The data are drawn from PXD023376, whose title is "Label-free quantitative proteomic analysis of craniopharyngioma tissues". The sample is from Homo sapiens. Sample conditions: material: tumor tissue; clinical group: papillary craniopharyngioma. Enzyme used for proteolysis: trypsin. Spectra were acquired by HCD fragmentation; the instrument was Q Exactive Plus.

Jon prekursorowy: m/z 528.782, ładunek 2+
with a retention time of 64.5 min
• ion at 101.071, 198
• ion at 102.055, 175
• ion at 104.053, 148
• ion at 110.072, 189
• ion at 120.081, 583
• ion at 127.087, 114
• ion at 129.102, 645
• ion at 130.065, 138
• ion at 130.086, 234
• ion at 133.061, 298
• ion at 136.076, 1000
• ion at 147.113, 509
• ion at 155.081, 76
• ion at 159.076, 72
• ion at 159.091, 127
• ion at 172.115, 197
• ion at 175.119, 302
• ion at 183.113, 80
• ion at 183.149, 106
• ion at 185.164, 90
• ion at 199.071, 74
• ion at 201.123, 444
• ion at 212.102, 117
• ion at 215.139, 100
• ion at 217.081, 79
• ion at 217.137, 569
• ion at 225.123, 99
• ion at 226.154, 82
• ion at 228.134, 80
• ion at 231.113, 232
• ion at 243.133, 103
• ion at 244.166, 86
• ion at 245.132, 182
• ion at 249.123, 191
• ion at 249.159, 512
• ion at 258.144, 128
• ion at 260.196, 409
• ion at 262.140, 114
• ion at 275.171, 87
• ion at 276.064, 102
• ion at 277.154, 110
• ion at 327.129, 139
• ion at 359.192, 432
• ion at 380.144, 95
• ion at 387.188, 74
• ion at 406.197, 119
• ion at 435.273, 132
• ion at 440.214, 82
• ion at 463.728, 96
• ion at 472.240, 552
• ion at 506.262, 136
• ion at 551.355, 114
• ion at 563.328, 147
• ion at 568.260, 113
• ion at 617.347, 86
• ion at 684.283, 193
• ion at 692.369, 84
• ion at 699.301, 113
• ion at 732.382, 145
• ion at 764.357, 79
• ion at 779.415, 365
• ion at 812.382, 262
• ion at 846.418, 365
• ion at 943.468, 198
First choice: LPNDLEDLK
P(correct): 0.99
Mods: none
Molecular formula: C46H77N11O17
From protein: Laminin subunit alpha-3 (LAMA3, Q16787)
Location: 2403-2411
Precursor neutral mass: 1055.549 Da
Stretches of unproven order: L5-D7
Annotated peaks:
147.113 y(1)
260.196 y(2)
617.347 y(5)
732.382 y(6)
846.418 y(7)
943.468 y(8)
472.240 y(8)++
440.214 b(4)
129.102 y(1)-H2O
130.086 y(1)-NH3
463.728 y(8)-NH3++
183.149 a(2)
327.129 PND internal
684.283 PNDLED internal
102.055 E immonium